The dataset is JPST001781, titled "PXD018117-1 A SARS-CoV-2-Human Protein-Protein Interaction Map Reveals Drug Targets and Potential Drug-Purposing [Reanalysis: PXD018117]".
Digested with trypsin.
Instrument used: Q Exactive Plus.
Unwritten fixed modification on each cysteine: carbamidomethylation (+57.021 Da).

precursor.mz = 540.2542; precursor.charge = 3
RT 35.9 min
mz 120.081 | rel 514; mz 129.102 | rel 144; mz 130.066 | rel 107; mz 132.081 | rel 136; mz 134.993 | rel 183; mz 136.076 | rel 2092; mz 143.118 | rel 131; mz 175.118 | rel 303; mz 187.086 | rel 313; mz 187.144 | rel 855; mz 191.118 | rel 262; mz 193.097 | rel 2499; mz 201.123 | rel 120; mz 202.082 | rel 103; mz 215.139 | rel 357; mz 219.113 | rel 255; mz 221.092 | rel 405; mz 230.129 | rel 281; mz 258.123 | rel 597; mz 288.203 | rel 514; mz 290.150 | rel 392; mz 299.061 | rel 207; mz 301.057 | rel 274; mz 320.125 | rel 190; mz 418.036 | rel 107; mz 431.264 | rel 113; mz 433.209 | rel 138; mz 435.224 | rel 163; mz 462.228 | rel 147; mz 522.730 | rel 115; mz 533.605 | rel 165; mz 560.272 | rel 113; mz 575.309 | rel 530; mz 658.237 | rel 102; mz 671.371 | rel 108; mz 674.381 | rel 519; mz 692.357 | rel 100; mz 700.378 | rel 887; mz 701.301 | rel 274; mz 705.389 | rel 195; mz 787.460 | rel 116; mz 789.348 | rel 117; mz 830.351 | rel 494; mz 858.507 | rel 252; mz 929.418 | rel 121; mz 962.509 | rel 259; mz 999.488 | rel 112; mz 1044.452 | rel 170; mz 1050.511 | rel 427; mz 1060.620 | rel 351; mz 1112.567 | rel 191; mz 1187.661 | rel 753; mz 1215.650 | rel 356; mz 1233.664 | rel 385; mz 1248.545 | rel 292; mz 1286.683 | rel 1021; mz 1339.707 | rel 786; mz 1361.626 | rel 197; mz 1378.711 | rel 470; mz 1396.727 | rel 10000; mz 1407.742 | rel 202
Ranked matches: {"AWIGFDVEGCHATR": "90%"}
Mods: only the fixed ones
Neutral mass: 1617.741 Da
Residues whose order the peaks leave open: A1-W2, G4-F5, E8-T13
Ion assignments: F immonium (120.081); y1+ (175.118); a2+ (230.129); b2+ (258.123); y9++ (522.730); y7+ (830.351); y8+ (929.418); y9+ (1044.452); y11+ (1248.545); y12+ (1361.626)